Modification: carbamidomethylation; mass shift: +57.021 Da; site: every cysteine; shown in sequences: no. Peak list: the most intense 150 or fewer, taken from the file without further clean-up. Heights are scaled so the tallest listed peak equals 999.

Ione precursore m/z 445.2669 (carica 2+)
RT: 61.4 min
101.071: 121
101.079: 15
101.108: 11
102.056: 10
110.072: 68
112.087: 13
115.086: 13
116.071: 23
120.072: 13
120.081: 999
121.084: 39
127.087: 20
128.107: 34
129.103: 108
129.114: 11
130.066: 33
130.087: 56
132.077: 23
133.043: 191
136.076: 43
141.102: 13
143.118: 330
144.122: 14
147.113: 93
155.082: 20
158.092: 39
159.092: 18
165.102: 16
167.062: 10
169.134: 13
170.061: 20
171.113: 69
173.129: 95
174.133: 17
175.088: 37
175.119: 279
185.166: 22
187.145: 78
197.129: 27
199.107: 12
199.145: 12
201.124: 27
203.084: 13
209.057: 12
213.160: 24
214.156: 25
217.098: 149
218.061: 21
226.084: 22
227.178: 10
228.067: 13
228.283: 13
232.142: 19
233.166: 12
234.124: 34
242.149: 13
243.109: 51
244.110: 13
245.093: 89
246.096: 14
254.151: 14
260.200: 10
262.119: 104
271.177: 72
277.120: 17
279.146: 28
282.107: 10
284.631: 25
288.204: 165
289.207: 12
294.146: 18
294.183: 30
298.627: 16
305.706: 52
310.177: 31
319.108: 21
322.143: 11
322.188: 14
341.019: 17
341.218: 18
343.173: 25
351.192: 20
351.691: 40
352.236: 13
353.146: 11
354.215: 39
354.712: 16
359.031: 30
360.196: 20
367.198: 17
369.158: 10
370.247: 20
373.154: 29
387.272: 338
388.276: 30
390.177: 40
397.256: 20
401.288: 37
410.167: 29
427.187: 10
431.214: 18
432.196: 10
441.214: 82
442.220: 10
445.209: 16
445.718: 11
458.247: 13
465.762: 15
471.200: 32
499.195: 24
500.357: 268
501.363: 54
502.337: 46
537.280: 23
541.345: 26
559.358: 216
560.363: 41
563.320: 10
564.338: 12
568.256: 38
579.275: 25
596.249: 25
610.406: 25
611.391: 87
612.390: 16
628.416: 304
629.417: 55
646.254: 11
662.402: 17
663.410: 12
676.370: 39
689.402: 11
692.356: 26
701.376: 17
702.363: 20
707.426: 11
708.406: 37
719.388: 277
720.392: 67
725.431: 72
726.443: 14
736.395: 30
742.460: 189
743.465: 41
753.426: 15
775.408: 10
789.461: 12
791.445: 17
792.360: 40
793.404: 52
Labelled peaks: 175.119 y1, 288.204 y2, 387.272 y3, 500.357 y4, 628.416 y5, 742.460 y6, 262.119 b2, 390.177 b3, 158.092 y1-NH3, 271.177 y2-NH3, 370.247 y3-NH3, 611.391 y5-NH3, 725.431 y6-NH3, 245.093 b2-NH3, 373.154 b3-NH3, 234.124 a2, 185.166 IV-CO internal, 213.160 IV internal, 214.156 QI-CO internal, 242.149 QI internal, 243.109 NQ internal, 341.218 QIV internal, 101.071 imm. Q, 112.087 imm. R-NH3, 120.081 imm. F, 129.114 imm. R, 121.084 imm. F iso1, 244.110 NQ internal iso1, 246.096 b2-NH3 iso1, 289.207 y2 iso1, 388.276 y3 iso1, 501.363 y4 iso1, 612.390 y5-NH3 iso1, 629.417 y5 iso1, 743.465 y6 iso1
Peptide call: FNQIVLR (99%)
Calculated monoisotopic mass: 888.5181 Da
Error: +1.2 ppm
Share of listed intensity explained: 48%
Backbone bonds with an ion: 6 of 6
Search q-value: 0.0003
Source protein: Large ribosomal subunit protein eL18 (RpL18, Q5UAS1)
Species: Bombyx mori
Observed mass: 888.519 Da
Likely also present: GLCGTLLR [z=2] - 171.113 b2, 401.288 y3, 502.337 y4, 559.358 y5, 719.388 y6

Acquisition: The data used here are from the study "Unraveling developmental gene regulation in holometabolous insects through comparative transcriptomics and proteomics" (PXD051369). Sample from Bombyx mori. Recorded for this sample: material: whole animal; time: pupa, day 3 post-pupation; stage: pupa. enzyme=trypsin. Mass spectrometer Orbitrap Exploris 480, fragmentation HCD.